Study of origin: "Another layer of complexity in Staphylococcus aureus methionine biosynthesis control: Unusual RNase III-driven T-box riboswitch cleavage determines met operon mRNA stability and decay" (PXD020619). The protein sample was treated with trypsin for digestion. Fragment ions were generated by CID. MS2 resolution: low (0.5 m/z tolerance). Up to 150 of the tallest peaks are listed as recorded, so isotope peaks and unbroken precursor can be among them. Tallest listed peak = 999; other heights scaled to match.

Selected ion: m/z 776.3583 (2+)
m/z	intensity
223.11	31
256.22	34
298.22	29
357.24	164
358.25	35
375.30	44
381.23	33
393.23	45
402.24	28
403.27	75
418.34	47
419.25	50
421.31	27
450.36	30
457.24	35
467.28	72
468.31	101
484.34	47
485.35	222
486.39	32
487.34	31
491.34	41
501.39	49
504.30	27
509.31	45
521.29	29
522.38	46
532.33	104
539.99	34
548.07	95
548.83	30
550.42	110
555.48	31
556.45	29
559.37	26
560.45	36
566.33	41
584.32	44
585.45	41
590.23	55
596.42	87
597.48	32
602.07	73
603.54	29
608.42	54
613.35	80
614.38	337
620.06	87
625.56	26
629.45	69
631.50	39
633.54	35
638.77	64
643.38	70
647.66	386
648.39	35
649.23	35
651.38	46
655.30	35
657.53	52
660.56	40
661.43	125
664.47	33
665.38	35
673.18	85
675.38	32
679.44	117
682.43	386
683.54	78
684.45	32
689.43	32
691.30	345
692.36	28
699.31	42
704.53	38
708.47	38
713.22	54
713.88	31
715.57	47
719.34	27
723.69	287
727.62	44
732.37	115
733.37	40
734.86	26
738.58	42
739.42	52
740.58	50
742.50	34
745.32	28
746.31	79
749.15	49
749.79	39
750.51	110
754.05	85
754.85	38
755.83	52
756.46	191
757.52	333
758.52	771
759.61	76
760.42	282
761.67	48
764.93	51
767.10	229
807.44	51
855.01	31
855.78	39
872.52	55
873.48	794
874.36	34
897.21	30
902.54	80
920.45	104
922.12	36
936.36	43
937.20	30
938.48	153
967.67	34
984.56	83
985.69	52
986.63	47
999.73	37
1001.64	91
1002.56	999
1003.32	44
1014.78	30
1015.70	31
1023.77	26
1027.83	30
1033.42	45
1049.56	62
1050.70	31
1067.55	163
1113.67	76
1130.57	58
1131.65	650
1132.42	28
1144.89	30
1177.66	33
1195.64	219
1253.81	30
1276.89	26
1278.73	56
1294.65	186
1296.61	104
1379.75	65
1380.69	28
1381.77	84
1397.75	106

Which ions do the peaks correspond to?
ion	m/z
y2	256.22
y3	357.24
y3+i	358.25
b4-H2O	403.27
b4	421.31
y4-NH3	468.31
y4	485.35
y4+i	486.39
a5	522.38
b5-H2O	532.33
b5	550.42
y5-H2O	596.42
y5	614.38
y10^2	647.66
b6-H2O	661.43
b6	679.44
y11-H2O^2	682.43
y11^2	691.30
y6-H2O	756.46
b7-H2O	760.42
y7	873.48
y7+i	874.36
b8-H2O	920.45
b8	938.48
y8-H2O	984.56
y8-H2O+i	985.69
y8	1002.56
b9-H2O	1049.56
b9-H2O+i	1050.70
b9	1067.55
y9	1131.65
b10-H2O	1177.66
b10	1195.64
y10	1294.65
b11	1296.61
b12-H2O	1379.75
y11	1381.77
b12	1397.75

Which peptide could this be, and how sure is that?
GLSYEEVC(cam)EQTTK(+8) (99%)